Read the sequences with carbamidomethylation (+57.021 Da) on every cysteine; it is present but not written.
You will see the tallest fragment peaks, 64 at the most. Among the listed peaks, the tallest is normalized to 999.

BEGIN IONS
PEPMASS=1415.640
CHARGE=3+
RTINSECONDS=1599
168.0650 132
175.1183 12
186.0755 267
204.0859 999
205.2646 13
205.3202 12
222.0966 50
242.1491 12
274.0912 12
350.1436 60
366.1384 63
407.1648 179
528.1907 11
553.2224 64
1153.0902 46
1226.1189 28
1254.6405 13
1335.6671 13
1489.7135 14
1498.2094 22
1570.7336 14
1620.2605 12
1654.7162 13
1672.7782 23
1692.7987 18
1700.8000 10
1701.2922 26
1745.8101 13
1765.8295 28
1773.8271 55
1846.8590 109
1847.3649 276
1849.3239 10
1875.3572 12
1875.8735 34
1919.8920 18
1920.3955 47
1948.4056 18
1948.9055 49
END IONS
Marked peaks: -
Candidate: no confident match

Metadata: Proteolysis: trypsin. The technique used to fragment the peptides was HCD.